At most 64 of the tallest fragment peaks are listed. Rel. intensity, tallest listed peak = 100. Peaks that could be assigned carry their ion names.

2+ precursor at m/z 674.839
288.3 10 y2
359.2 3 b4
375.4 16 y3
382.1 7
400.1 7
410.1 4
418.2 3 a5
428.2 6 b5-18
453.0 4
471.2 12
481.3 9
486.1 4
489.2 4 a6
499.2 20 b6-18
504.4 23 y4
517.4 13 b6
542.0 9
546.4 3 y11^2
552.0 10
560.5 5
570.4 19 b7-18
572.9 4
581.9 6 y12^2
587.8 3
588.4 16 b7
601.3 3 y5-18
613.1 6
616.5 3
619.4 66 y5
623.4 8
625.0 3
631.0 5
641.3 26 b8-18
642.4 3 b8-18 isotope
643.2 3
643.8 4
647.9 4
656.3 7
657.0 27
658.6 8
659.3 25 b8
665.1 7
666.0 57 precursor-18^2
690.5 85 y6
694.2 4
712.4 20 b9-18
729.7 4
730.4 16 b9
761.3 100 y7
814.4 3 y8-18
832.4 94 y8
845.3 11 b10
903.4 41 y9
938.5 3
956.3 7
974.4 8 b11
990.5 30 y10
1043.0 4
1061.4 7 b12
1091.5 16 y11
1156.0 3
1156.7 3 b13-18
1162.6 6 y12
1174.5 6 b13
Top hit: VSATSAAAADESLR (almost certain)
Calculated monoisotopic mass: 1347.6630 Da; Share of listed intensity explained: 81%; Bonds covered: 12 of 13; Neutral mass: 1347.663 Da

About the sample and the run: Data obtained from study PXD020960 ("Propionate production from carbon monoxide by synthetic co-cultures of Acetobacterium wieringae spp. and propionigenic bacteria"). Organisms in this study: Acetobacterium wieringae and Anaerotignum neopropionicum DSM 3847. Sample details: strain: Acetobacterium wieringae strain JM + Anaerotignum neopropionicum DSM 3847; material: cell pellet; treatment: carbon monoxide with 20 mM acetate; medium: basal medium with 1 mM formate, 0.1 g/L yeast extract, 20 mM acetate, CO/N2/CO2 (50:30:20) headspace; time: day 4; extract: SDS lysate, in-gel trypsin digest; fraction: gel slice 1. The proteins were cleaved with trypsin. The peptide ions were fragmented by CID; the mass spectrometer was LTQ Orbitrap. Fragments were measured at unit resolution, so match them within 0.5 m/z.